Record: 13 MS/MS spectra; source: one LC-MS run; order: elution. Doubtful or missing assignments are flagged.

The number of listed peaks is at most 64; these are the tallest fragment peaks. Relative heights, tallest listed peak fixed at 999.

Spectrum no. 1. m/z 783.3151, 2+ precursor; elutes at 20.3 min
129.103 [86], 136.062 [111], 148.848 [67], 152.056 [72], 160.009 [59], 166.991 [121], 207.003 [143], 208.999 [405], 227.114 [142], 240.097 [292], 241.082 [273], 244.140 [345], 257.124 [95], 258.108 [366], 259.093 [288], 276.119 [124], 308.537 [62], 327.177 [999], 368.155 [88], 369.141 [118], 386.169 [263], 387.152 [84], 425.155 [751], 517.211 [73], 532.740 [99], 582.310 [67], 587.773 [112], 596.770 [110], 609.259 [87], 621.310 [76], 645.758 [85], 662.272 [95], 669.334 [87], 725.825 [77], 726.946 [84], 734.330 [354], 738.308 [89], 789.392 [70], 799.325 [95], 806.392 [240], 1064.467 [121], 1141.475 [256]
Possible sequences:
* SRT(ph)PSASHEEQQE (high, 98%)
Marked peaks: b(2)-NH3 (227.114) | b(2) (244.140) | internal QQ (257.124) | y(2)-H2O (258.108) | y(2)-NH3 (259.093) | y(2) (276.119) | b(3)-H3PO4 (327.177) | y(3)-H2O (386.169) | y(3)-NH3 (387.152) | b(3) (425.155) | b(9)++ (517.211) | b(10)-H3PO4++ (532.740) | b(6)-H3PO4 (582.310) | b(11)-H3PO4++ (596.770) | b(11)++ (645.758) | y(5) (662.272) | b(7)-H3PO4 (669.334) | precursor-H3PO4++ (734.330) | y(6) (799.325) | b(8)-H3PO4 (806.392) | b(10)-H3PO4 (1064.467) | y(10) (1141.475)

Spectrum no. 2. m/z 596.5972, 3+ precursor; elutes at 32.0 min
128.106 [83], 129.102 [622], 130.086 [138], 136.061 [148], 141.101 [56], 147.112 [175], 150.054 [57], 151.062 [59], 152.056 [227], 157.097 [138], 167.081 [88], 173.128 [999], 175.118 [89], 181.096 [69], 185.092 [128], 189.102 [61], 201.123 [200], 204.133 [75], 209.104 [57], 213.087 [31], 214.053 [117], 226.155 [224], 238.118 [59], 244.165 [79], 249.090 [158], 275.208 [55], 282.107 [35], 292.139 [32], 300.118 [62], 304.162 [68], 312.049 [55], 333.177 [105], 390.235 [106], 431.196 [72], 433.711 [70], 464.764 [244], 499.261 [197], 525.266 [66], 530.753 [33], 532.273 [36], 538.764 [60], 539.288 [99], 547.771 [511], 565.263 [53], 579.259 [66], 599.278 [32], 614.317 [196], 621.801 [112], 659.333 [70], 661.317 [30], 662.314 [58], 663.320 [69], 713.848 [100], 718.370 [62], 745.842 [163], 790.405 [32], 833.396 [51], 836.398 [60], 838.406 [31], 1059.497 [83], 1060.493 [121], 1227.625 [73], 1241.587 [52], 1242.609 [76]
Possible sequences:
* TVTM(ox)IS(ph)PEDEQKGEK (fairly high, 95%)
* TVT(ph)M(ox)ISPEDEQKGEK (very low, 5%)
Marked peaks, assuming the first: y(1)-H2O (129.102) | y(1)-NH3 (130.086) | y(1) (147.112) | a(2) (173.128) | b(2) (201.123) | y(3) (333.177) | b(4)-H2O (431.196) | y(6) (718.370) | y(7) (833.396) | y(9) (1059.497) | y(11)-H3PO4 (1241.587)

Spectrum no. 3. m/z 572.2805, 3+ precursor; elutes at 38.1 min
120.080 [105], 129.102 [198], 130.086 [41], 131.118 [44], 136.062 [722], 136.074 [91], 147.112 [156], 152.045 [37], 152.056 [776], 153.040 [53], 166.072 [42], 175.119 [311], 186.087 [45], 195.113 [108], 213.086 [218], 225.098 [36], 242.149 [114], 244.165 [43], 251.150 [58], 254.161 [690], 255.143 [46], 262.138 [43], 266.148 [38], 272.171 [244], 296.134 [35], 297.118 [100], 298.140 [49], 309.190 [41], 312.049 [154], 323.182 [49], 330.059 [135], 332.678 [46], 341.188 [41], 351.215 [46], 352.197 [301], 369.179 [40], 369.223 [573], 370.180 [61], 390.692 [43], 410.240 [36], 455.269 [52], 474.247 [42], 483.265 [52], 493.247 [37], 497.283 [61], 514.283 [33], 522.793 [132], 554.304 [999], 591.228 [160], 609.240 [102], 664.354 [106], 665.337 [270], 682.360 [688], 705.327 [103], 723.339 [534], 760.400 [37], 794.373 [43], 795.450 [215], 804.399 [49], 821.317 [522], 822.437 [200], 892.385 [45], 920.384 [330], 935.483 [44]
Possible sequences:
* RPSTS(ph)PDVLQGQPPR (low, 40%)
* RPS(ph)TSPDVLQGQPPR (very low, 35%)
* RPST(ph)SPDVLQGQPPR (very low, 20%)
Marked peaks, assuming the first: y(1) (175.119) | internal QG (186.087) | internal PP (195.113) | internal PD (213.086) | internal LQ (242.149) | b(2) (254.161) | y(2)-NH3 (255.143) | y(2) (272.171) | b(3)-H2O (323.182) | b(3) (341.188) | y(3)-H2O (351.215) | y(3)-NH3 (352.197) | y(3) (369.223) | y(4) (497.283) | y(5) (554.304) | b(5)-H2O (591.228) | b(5) (609.240) | y(6)-NH3 (665.337) | y(6) (682.360) | b(7)-H3PO4 (723.339) | y(7) (795.450) | b(7) (821.317) | a(8) (892.385) | b(8) (920.384) | b(9)-H3PO4 (935.483)

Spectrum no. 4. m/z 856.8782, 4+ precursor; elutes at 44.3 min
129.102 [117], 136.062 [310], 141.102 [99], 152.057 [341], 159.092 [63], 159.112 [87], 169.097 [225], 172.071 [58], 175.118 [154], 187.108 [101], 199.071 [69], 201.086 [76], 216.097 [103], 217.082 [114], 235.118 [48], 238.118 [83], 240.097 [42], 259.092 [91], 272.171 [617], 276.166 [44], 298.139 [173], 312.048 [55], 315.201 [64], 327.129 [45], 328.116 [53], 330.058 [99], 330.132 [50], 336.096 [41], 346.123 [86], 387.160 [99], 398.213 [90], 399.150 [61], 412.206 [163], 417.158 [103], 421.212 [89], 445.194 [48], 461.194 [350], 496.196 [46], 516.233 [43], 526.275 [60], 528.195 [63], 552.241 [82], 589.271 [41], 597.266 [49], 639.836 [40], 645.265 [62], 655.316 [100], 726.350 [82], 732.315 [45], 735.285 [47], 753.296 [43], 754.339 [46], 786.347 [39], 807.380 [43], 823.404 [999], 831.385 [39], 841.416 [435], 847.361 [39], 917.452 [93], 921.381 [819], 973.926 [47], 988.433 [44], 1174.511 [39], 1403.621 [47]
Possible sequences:
* VSEEAESQQWDTSKGDQVSQNGLPAEQGS(ph)PR (fairly high, 90%)
Marked peaks: imm W (159.092) | a(2) (159.112) | b(2)-H2O (169.097) | internal NG (172.071) | y(1) (175.118) | b(2) (187.108) | internal SE-H2O (199.071) | internal EA (201.086) | internal SQ (216.097) | internal SE (217.082) | internal EE (259.092) | y(2) (272.171) | b(3)-H2O (298.139) | internal SEE-H2O (328.116) | internal EEA (330.132) | internal SEE (346.123) | internal SQNG (387.160) | y(4)-H3PO4 (398.213) | y(8)-H3PO4++ (412.206) | b(4) (445.194) | y(8)++ (461.194) | y(4) (496.196) | b(5) (516.233) | y(5)-H3PO4 (526.275) | b(6) (645.265) | y(6)-H3PO4 (655.316) | y(7)-H3PO4 (726.350) | b(7) (732.315) | y(6)-H2O (735.285) | y(6) (753.296) | y(8)-H3PO4 (823.404) | y(8) (921.381) | b(9) (988.433) | b(10) (1174.511) | y(13)-NH3 (1403.621)

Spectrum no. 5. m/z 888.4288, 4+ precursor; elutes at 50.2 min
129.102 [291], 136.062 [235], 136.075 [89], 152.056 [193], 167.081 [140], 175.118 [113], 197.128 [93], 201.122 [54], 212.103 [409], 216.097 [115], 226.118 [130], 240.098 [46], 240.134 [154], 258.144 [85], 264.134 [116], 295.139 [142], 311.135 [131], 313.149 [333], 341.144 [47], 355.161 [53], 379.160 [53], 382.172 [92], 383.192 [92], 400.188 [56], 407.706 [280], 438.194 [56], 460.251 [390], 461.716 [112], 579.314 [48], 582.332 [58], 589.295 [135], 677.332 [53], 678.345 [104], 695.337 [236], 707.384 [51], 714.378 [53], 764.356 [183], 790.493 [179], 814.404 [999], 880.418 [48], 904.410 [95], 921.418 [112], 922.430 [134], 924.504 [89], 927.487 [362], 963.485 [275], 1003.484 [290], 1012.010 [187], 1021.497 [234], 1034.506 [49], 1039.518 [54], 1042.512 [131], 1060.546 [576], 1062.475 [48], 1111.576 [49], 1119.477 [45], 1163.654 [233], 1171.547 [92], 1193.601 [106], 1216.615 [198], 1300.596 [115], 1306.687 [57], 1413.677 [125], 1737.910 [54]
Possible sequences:
* EKS(ph)PPDQSAVPNTPPSTPVKLEEDLPQEPTSR (medium, 80%)
* EKSPPDQS(ph)AVPNTPPSTPVKLEEDLPQEPTSR (very low, 20%)
Marked peaks, assuming the first: y(1) (175.118) | internal VP (197.128) | internal PN (212.103) | internal QS (216.097) | internal PQ (226.118) | b(2)-H2O (240.134) | b(2) (258.144) | internal PNT-H2O (295.139) | internal PNT (313.149) | internal PDQ (341.144) | internal PQE (355.161) | internal TPPS (383.192) | y(7)++ (407.706) | internal PPDQ (438.194) | y(4) (460.251) | b(9)-H3PO4++ (461.716) | internal PPSTPV (579.314) | y(5) (589.295) | b(7)-H3PO4 (764.356) | y(7) (814.404) | b(9)-H3PO4 (922.430) | y(8) (927.487) | y(17)++ (963.485) | y(18)++ (1012.010) | b(10)-H3PO4 (1021.497) | y(9) (1042.512) | y(19)++ (1060.546) | b(10) (1119.477) | y(10) (1171.547) | y(22)++ (1216.615) | y(11) (1300.596) | y(12) (1413.677) | y(15) (1737.910)

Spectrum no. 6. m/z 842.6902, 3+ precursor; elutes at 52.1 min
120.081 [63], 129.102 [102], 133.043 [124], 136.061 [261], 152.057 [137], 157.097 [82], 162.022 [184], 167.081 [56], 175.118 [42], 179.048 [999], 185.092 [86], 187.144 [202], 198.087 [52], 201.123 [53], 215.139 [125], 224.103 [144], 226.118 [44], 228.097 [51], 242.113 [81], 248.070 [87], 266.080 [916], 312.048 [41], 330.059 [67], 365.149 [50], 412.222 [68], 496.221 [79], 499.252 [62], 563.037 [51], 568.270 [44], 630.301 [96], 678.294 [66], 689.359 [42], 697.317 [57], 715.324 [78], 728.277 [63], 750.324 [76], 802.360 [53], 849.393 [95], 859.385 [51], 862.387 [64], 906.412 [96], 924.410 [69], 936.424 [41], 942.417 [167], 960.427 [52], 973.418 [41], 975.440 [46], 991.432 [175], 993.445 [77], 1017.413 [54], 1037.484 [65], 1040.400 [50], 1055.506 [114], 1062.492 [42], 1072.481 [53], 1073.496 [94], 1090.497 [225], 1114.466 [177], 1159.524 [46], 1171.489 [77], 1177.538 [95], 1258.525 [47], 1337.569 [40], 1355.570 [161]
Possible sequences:
* TLS(ph)QSSESGTLPSGPPGHTMEVSC(cam) (low, 45%)
* TLSQS(ph)SESGTLPSGPPGHTMEVSC(cam) (very low, 25%)
* TLSQSS(ph)ESGTLPSGPPGHTMEVSC(cam) (very low, 15%)
* TLSQSSES(ph)GTLPSGPPGHTMEVSC(cam) (very low, 15%)
Marked peaks, assuming the first: imm C(cam) (133.043) | internal PS-CO (157.097) | internal PS-H2O (167.081) | y(1) (179.048) | internal PS (185.092) | a(2) (187.144) | b(2) (215.139) | internal PSG-H2O (224.103) | internal PSG (242.113) | y(2)-H2O (248.070) | y(2) (266.080) | y(3) (365.149) | b(4)-H3PO4 (412.222) | b(5)-H3PO4 (499.252) | y(13)++ (678.294) | b(7)-H3PO4 (715.324) | b(8)-H3PO4 (802.360) | b(9)-H3PO4 (859.385) | b(19)-H2O++ (942.417) | b(10)-H3PO4 (960.427) | y(9) (1017.413) | b(10)-H2O (1040.400) | y(10) (1114.466) | b(11) (1171.489) | y(12) (1258.525) | b(13)-H2O (1337.569) | b(13) (1355.570)

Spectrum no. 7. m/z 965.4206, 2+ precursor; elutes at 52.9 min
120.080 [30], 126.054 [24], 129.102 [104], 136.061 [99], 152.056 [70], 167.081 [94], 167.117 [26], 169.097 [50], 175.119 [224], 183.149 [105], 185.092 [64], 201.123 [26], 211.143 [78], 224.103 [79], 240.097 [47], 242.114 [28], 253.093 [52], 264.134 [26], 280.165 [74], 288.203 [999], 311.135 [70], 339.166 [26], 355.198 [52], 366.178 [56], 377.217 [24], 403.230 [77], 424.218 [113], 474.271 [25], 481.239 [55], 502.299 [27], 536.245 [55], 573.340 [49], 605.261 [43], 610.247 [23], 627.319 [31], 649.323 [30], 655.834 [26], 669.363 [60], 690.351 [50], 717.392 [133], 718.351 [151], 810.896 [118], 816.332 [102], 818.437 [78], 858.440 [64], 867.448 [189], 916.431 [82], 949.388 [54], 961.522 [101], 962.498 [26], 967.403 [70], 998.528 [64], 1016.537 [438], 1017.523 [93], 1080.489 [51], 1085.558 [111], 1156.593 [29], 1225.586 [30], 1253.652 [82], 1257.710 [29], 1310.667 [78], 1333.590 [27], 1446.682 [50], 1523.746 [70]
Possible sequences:
* LPSGS(ph)GPAS(ph)PTTGSAVDIR (medium, 75%)
* LPS(ph)GSGPAS(ph)PTTGSAVDIR (very low, 20%)
Marked peaks, assuming the first: internal PS-H2O (167.081) | internal PA (169.097) | y(1) (175.119) | a(2) (183.149) | internal PS (185.092) | b(2) (211.143) | internal PSG-H2O (224.103) | internal PSG (242.114) | b(3)-H2O (280.165) | y(2) (288.203) | b(4) (355.198) | y(3) (403.230) | b(5)-H3PO4 (424.218) | b(6)-H3PO4 (481.239) | y(4) (502.299) | y(5) (573.340) | y(14)-H3PO4++ (655.834) | y(7) (717.392) | b(9)-H3PO4 (816.332) | y(8) (818.437) | precursor-H3PO4++ (916.431) | y(10)-H2O (998.528) | y(10) (1016.537) | y(11)-H3PO4 (1085.558) | y(12)-H3PO4 (1156.593) | y(13)-H3PO4 (1253.652) | y(14)-H3PO4 (1310.667)

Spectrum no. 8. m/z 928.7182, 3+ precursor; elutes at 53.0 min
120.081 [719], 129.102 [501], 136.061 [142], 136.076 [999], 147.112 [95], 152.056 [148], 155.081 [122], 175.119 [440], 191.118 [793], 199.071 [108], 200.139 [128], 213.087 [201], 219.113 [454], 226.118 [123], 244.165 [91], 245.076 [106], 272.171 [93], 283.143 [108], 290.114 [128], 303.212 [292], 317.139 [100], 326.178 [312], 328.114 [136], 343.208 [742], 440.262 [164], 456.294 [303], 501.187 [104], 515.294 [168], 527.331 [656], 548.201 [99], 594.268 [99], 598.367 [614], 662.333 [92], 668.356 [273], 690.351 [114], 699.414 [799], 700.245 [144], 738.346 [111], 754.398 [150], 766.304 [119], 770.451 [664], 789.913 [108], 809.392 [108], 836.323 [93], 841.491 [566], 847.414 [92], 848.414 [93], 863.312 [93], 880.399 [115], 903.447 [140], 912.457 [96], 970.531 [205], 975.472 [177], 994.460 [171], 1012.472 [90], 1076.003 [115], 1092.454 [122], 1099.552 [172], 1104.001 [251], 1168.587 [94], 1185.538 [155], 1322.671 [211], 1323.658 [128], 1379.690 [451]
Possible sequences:
* AFYGS(ph)EEDEAKGPGS(ph)EEAATAALPAR (high, 98%)
Marked peaks: imm F (120.081) | imm Y (136.076) | internal GP (155.081) | y(1) (175.119) | a(2) (191.118) | internal AK (200.139) | b(2) (219.113) | internal ED (245.076) | y(3) (343.208) | y(4) (456.294) | y(5) (527.331) | y(6) (598.367) | y(15)-H3PO4++ (690.351) | y(7) (699.414) | y(16)-H3PO4++ (754.398) | b(7)-H3PO4 (766.304) | y(8) (770.451) | y(17)-H3PO4++ (789.913) | y(9) (841.491) | y(10) (970.531) | y(12)-H3PO4 (1168.587) | y(14)-H3PO4 (1322.671) | y(15)-H3PO4 (1379.690)

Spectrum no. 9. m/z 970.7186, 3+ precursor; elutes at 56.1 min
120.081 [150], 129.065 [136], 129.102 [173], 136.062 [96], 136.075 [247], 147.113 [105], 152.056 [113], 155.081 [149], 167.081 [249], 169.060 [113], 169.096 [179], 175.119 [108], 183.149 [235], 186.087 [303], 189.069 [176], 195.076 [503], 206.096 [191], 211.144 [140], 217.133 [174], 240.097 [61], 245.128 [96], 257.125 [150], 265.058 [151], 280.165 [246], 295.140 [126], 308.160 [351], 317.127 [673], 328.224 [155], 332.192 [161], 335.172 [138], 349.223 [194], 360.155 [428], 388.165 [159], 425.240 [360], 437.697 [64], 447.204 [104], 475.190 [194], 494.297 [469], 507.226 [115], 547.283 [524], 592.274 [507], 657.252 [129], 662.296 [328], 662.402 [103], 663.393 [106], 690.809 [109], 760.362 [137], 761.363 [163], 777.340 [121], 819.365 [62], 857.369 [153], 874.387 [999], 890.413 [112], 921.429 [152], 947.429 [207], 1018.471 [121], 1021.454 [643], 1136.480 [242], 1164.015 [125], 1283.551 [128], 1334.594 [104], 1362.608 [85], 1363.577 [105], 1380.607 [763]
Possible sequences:
* MGQAGS(ph)TIS(ph)NSHAQPFDFPDDSQNAK (very low, 25%)
* MGQAGS(ph)TISNS(ph)HAQPFDFPDDSQNAK (very low, 15%)
* MGQAGSTIS(ph)NS(ph)HAQPFDFPDDSQNAK (very low, 15%)
* MGQAGST(ph)IS(ph)NSHAQPFDFPDDSQNAK (very low, 10%)
Marked peaks, assuming the first: imm F (120.081) | y(1)-H2O (129.102) | y(1) (147.113) | b(2) (189.069) | internal GQA (257.125) | b(3) (317.127) | y(3) (332.192) | internal PFD (360.155) | b(4) (388.165) | y(8)++ (437.697) | internal PFDF (507.226) | y(5) (547.283) | y(12)++ (690.809) | y(7) (777.340) | y(8)-NH3 (857.369) | y(8) (874.387) | y(9) (1021.454) | y(10) (1136.480) | y(11) (1283.551) | y(12)-NH3 (1363.577) | y(12) (1380.607)

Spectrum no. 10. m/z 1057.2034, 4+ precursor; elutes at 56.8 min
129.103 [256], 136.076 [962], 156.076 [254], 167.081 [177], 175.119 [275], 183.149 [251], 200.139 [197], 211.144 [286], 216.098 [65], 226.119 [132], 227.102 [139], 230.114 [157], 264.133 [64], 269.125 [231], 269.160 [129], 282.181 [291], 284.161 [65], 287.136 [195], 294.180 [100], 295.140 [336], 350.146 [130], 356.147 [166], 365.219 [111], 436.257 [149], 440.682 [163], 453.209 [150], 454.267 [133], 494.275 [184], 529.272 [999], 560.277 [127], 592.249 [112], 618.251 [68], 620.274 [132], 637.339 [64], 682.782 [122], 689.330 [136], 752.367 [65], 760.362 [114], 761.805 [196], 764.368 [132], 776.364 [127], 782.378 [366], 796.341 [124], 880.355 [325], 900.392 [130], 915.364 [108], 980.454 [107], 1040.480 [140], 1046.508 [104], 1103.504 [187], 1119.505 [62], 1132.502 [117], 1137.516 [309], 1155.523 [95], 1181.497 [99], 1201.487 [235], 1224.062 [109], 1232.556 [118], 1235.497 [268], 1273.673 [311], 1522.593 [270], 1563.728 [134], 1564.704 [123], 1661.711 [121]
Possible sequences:
* ASQPS(ph)PPAQEAGYSTLAQSYTPDHPSELPEEPSS(ph)PQER (low, 60%)
* ASQPS(ph)PPAQEAGYSTLAQSYTPDHPSELPEEPS(ph)SPQER (very low, 20%)
Marked peaks, assuming the first: imm Y (136.076) | y(1) (175.119) | internal LP-CO (183.149) | internal LP (211.144) | internal SQ (216.098) | internal QP (226.119) | internal PE (227.102) | b(3)-H2O (269.125) | b(3) (287.136) | internal PDH (350.146) | internal PEE (356.147) | y(7)++ (440.682) | b(5)-H3PO4 (453.209) | y(4) (529.272) | y(10)++ (618.251) | y(7)-H3PO4 (782.378) | y(7) (880.355) | b(12)-H3PO4 (1103.504) | y(20)-H3PO4++ (1132.502) | y(20)++ (1181.497) | b(12) (1201.487) | y(10) (1235.497) | y(14)-H3PO4 (1563.728) | y(14) (1661.711)

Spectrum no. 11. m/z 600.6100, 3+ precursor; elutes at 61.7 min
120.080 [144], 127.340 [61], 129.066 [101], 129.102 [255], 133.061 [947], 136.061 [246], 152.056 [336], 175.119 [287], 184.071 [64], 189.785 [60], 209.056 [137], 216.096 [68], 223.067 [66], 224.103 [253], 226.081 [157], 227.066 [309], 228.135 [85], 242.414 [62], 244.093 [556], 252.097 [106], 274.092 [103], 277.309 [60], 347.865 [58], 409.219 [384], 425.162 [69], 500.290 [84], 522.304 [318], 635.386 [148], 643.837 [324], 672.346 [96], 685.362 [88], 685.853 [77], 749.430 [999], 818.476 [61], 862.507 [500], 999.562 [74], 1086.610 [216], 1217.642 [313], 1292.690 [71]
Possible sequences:
* DQATS(ph)MSHINLLFSR (fairly high, 95%)
Marked peaks: imm F (120.080) | y(1) (175.119) | a(2) (216.096) | b(2)-H2O (226.081) | b(2)-NH3 (227.066) | internal IN (228.135) | b(2) (244.093) | y(3) (409.219) | y(8)++ (500.290) | y(4) (522.304) | y(5) (635.386) | y(11)-H3PO4++ (643.837) | y(6) (749.430) | y(7) (862.507) | y(8) (999.562) | y(9) (1086.610) | y(10) (1217.642)

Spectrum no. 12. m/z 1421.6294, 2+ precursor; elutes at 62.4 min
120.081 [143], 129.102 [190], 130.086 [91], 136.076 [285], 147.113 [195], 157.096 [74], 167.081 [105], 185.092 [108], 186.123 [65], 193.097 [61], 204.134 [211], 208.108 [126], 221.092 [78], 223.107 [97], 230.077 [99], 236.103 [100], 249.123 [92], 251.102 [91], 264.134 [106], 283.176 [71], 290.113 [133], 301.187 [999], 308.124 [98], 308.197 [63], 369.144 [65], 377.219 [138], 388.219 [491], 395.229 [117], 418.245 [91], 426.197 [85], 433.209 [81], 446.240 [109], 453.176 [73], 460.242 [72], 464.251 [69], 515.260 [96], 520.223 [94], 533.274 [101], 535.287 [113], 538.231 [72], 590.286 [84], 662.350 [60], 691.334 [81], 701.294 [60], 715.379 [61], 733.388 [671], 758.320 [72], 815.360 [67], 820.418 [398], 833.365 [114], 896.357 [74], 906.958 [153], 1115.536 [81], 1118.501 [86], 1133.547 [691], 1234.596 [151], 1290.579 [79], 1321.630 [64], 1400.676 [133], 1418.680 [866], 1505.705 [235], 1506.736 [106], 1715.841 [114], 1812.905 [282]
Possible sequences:
* GYSYFTGSS(ph)PPLSPSTPSESPTFSPGK (medium, 70%)
* GYSYFTGS(ph)SPPLSPSTPSESPTFSPGK (very low, 20%)
* GYSYFT(ph)GSSPPLSPSTPSESPTFSPGK (very low, 10%)
Marked peaks, assuming the first: imm F (120.081) | y(1)-H2O (129.102) | y(1)-NH3 (130.086) | imm Y (136.076) | y(1) (147.113) | internal SP-CO (157.096) | internal SP-H2O (167.081) | internal SP (185.092) | y(2)-H2O (186.123) | a(2) (193.097) | y(2) (204.134) | b(2) (221.092) | internal YS-CO (223.107) | internal FT (249.123) | internal YS (251.102) | y(3)-H2O (283.176) | b(3)-H2O (290.113) | y(3) (301.187) | b(3) (308.124) | internal PPL (308.197) | y(4) (388.219) | internal PPLS (395.229) | internal SPTF (433.209) | b(4)-H2O (453.176) | y(5) (535.287) | b(6)-H2O (701.294) | y(7)-H2O (715.379) | y(7) (733.388) | b(7)-H2O (758.320) | y(8) (820.418) | y(18)++ (906.958) | y(11)-H2O (1115.536) | y(11) (1133.547) | y(12) (1234.596) | y(13) (1321.630) | y(14)-H2O (1400.676) | y(14) (1418.680) | y(15) (1505.705) | y(17) (1715.841) | y(18) (1812.905)

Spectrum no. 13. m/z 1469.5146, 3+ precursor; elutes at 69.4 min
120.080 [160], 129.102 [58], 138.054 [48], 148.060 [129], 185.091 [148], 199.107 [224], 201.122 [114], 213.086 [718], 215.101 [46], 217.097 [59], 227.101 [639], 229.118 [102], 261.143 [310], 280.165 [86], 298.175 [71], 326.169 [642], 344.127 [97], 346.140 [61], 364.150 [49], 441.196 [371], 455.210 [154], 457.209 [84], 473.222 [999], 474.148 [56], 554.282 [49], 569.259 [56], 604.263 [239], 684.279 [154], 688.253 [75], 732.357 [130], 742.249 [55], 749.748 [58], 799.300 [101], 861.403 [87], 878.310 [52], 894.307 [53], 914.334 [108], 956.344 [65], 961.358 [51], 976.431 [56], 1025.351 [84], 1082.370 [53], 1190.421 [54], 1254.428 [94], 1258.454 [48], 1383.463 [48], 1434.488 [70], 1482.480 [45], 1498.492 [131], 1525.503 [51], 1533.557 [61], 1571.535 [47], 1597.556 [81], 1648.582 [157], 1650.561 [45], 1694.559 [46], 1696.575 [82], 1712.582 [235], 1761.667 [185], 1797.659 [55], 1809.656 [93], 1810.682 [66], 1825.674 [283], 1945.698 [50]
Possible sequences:
* FSEMM(ox)DHMGGDEDVDLPEVDGADDDS(ph)QDS(ph)DDEKMPDLE (low, 40%)
* FSEM(ox)MDHMGGDEDVDLPEVDGADDDS(ph)QDS(ph)DDEKMPDLE (very low, 25%)
* FSEMMDHM(ox)GGDEDVDLPEVDGADDDS(ph)QDS(ph)DDEKMPDLE (very low, 25%)
Marked peaks, assuming the first: imm F (120.080) | y(1) (148.060) | internal PD-CO (185.091) | internal PE-CO (199.107) | internal DL-CO (201.122) | internal PD (213.086) | internal DV (215.101) | b(2)-H2O (217.097) | internal PE (227.101) | internal DL (229.118) | y(2) (261.143) | internal DLP (326.169) | internal MPD (344.127) | b(3)-H2O (346.140) | b(3) (364.150) | internal PEVD (441.196) | y(4)-H2O (455.210) | internal MPDL (457.209) | y(4) (473.222) | internal PEVDGA (569.259) | y(5) (604.263) | y(6) (732.357) | b(13)++ (749.748) | y(7) (861.403) | b(7) (894.307) | b(8)-CH4SO (961.358) | y(8) (976.431) | b(8) (1025.351) | b(9) (1082.370) | b(11)-CH4SO (1190.421) | b(11) (1254.428) | y(10) (1258.454) | b(12) (1383.463) | b(13)-CH4SO (1434.488) | b(13) (1498.492) | b(14)-CH4SO (1533.557) | b(14) (1597.556) | b(15)-CH4SO (1648.582) | b(15)-H2O (1694.559) | b(15) (1712.582) | b(16)-CH4SO (1761.667) | b(16) (1825.674)

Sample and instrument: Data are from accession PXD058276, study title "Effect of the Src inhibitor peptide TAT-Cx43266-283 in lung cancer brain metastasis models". The sample under study is from Mus musculus. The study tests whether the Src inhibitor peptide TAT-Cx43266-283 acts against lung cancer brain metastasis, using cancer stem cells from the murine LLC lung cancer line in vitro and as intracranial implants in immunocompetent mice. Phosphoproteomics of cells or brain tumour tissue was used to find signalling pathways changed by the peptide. Lysis in 8 M urea/HEPES with phosphatase inhibitors, reduction with DTT, alkylation with iodoacetamide, immobilized trypsin digestion, AssayMAP Bravo desalting and TiO2 phosphopeptide enrichment; LC-MS/MS on a Q Exactive. The sample: extract: phosphopeptides (titanium dioxide enrichment). Digestion was done with trypsin. Note that the instrument was Q Exactive.